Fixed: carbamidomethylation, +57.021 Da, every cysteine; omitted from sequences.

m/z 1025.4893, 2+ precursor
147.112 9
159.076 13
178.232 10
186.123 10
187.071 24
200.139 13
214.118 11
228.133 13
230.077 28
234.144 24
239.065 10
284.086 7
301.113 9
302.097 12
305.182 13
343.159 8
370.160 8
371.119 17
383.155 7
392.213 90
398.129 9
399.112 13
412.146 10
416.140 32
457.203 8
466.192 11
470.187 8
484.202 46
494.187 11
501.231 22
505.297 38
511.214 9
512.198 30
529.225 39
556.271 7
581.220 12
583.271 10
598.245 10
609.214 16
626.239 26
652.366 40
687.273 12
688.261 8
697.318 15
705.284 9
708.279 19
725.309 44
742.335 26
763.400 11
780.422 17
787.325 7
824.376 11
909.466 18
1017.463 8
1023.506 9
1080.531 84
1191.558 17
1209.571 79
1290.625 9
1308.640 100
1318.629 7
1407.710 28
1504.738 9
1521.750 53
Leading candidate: GEDNINVVEGNEQFISASK - very strong, 99%
Elemental formula: C86H136N24O34
Calculated mass: 2048.9651 Da
Intensity explained: 79%
Bonds covered: 17 of 18
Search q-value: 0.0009
Neutral mass: 2048.964 Da
Cleavage: one end was not made by the enzyme
Order taken from the database: G1-E2
Fragment ions: y(1) at 147.112, a(2) at 159.076, internal NV-CO at 186.123, b(2) at 187.071, internal NI-CO at 200.139, internal NV at 214.118, internal NI at 228.133, internal DN at 230.077, y(2) at 234.144, b(3)-H2O at 284.086, internal EGN at 301.113, b(3) at 302.097, y(3) at 305.182, internal DNI at 343.159, y(4) at 392.213, b(4)-H2O at 398.129, b(4)-NH3 at 399.112, b(4) at 416.140, internal DNIN at 457.203, a(5) at 501.231, y(5) at 505.297, b(5)-H2O at 511.214, b(5)-NH3 at 512.198, b(5) at 529.225, b(6)-NH3 at 626.239, y(6) at 652.366, b(7)-NH3 at 725.309, b(7) at 742.335, y(7)-NH3 at 763.400, y(7) at 780.422, b(8)-NH3 at 824.376, y(8) at 909.466, y(9) at 1023.506, y(10) at 1080.531, y(11)-H2O at 1191.558, y(11) at 1209.571, y(12)-H2O at 1290.625, y(12) at 1308.640, y(13) at 1407.710, y(14)-NH3 at 1504.738, y(14) at 1521.750

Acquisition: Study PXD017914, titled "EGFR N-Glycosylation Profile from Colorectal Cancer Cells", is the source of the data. Species: Homo sapiens. Recorded for this sample: material: EGFR immunoprecipitate from colorectal cancer cells (in-gel digest); extract: EGFR immunoprecipitation, ~170 kDa gel band. Protein digestion was performed with trypsin. Fragmentation: HCD; instrument: Orbitrap Fusion.